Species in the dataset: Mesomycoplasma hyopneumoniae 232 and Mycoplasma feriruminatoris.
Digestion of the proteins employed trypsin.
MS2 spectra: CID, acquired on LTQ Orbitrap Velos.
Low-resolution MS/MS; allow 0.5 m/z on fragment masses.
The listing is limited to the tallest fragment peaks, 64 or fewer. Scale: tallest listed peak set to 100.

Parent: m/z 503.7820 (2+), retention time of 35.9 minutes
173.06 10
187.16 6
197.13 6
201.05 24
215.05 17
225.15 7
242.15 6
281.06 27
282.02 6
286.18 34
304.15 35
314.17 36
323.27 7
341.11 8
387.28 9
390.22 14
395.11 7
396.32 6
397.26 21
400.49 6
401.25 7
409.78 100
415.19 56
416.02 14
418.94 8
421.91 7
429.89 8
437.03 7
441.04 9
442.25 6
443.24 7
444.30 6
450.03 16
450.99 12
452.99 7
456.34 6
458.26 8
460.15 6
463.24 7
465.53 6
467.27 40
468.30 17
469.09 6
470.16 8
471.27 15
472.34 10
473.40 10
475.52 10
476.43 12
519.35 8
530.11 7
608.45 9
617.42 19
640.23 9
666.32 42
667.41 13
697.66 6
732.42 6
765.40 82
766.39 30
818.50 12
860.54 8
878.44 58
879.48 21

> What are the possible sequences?
#1 KLVFENEK, probability 99%

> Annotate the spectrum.
225.15 (b2-NH3), 242.15 (b2), 323.27 (b3-H2O), 390.22 (y3), 471.27 (b4-NH3), 519.35 (y4), 617.42 (b5), 666.32 (y5), 667.41 (y5 13C), 765.40 (y6), 766.39 (y6 13C), 860.54 (b7), 878.44 (y7), 879.48 (y7 13C)

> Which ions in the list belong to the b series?
b2, b5 and b7.

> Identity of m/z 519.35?
For m/z 519.35, the assignment is y4: the last 4 residues (ENEK), charge 1+.

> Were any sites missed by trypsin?
1, on the C-terminal side of K1.